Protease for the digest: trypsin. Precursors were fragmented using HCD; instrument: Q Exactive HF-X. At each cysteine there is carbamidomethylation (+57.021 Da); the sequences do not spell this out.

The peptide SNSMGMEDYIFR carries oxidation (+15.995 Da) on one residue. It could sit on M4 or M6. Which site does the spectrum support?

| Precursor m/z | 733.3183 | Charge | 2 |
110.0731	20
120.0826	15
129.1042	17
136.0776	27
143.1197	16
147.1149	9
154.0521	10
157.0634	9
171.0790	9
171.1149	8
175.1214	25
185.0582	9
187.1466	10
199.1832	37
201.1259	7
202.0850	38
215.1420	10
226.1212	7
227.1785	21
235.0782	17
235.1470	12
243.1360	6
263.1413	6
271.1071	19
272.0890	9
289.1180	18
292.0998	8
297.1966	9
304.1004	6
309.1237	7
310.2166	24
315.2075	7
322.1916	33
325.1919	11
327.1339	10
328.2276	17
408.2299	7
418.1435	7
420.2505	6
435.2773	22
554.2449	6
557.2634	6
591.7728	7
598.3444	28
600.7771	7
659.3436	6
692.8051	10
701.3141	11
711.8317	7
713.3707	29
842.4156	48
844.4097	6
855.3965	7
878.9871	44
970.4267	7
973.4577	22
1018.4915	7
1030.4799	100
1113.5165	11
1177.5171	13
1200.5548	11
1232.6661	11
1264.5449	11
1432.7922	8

Result: site M4, SNSM[Oxidation]GMEDYIFR. When tested against y7 at 973.4577 and y8 at 1030.4799, the placement at M4 holds and the placement at M6 does not.

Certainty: 0.99
Peak assignments: 120.0826 = F immonium, 136.0776 = Y immonium, 175.1214 = y1, 185.0582 = b2-NH3, 202.0850 = b2, 235.0782 = internal SM[Oxidation], 271.1071 = b3-H2O, 272.0890 = b3-NH3, 289.1180 = b3, 292.0998 = internal SM[Oxidation]G, 322.1916 = y2, 418.1435 = b4-H2O, 435.2773 = y3, 598.3444 = y4, 701.3141 = prec-CH4SO++, 713.3707 = y5, 842.4156 = y6, 973.4577 = y7, 1030.4799 = y8, 1113.5165 = y9-CH4SO, 1177.5171 = y9, 1200.5548 = y10-CH4SO, 1264.5449 = y10